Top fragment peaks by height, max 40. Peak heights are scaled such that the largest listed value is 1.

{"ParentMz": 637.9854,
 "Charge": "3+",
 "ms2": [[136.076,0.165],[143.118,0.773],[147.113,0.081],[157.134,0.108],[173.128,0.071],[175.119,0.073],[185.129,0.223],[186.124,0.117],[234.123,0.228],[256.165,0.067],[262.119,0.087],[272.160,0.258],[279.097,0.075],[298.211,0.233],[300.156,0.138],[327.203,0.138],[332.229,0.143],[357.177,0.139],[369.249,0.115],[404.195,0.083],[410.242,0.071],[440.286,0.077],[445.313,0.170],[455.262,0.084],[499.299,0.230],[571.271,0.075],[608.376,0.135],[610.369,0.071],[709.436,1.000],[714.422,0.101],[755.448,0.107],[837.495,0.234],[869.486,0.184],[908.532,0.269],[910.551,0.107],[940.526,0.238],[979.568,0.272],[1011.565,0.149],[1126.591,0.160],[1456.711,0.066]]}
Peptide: (+57.02)-IEGVDNTDAANFYLGKK
P(correct): 0.70
Competing matches: something else (prob. 0.30)
Precursor neutral mass: 1910.934 Da
Peak identities:
| m/z | ion |
|---|---|
| 136.076 | Imm-Y |
| 143.118 | a1 |
| 147.113 | y1 |
| 186.124 | internal-GK |
| 234.123 | internal-NF-CO |
| 262.119 | internal-NF |
| 272.160 | a2 |
| 300.156 | b2 |
| 332.229 | y3 |
| 357.177 | b3 |
| 404.195 | internal-AANF |
| 445.313 | y4 |
| 571.271 | b5 |
| 608.376 | y5 |
| 755.448 | y6 |
| 869.486 | y7 |
| 940.526 | y8 |
| 1011.565 | y9 |
| 1126.591 | y10 |
| 1456.711 | y13 |

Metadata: Derived from Verticillium dahliae JR2. Sample details: strain: JR2; material: mycelium; medium: simulated xylem medium; time: 2 days; extract: GFP pull-down eluate. The protease here was trypsin. The measurements were made on Q Exactive HF. Multiply charged fragments may be listed at their singly charged m/z, since the data were charge-deconvoluted.